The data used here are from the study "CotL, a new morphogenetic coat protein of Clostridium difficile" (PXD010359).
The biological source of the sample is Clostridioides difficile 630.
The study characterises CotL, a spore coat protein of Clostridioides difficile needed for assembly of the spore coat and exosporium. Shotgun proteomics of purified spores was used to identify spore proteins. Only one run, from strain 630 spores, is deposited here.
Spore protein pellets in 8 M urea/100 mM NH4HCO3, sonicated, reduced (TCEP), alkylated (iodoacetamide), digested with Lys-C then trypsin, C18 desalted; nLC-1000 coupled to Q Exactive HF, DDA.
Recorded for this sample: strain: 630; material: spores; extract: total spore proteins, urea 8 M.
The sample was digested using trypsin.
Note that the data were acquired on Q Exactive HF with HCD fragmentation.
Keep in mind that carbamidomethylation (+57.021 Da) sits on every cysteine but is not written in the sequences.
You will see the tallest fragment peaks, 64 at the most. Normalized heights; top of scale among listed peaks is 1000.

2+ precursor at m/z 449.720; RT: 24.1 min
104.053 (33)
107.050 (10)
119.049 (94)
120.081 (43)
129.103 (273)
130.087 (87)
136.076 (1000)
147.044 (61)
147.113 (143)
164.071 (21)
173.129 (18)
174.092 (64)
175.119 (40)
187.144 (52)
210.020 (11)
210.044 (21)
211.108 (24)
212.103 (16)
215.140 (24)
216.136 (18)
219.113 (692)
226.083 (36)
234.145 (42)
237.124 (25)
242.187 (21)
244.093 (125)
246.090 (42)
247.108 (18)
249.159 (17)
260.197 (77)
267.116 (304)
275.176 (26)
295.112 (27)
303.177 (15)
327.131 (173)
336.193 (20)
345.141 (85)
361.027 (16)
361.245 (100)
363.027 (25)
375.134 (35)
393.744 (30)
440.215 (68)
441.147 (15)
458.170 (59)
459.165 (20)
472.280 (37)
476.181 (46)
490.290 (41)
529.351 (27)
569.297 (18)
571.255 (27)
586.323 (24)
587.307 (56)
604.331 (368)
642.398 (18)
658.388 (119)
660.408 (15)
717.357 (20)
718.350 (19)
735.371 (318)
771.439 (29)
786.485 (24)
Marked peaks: y1 +K 147.113, y2 +I 260.197, y3 +T 361.245, y4 +E 490.290, y5 +N 604.331, y6 +M 735.371, b2 +YM 295.112, y1-H2O 129.103, y1-NH3 130.087, y2-H2O 242.187, y4-H2O 472.280, y5-H2O 586.323, y5-NH3 587.307, y6-H2O 717.357, y6-NH3 718.350, a2 267.116, internal TI-CO 187.144, internal TI 215.140, internal NE-H2O 226.083, internal NE 244.093, internal MN 246.090, internal NET-H2O 327.131, internal NET 345.141, internal MNE 375.134, internal MNET 476.181, immonium M 104.053, immonium Y 136.076
Candidate: YMNETIK
Chance of being right: 99%
Other possibilities: none found
Modified residues: none | Formula: C39H63N9O13S | Share of listed intensity explained: 66% | Bond coverage: 6 of 6 | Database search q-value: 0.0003 | Neutral mass: 897.425 Da | Residues the ladder does not order: none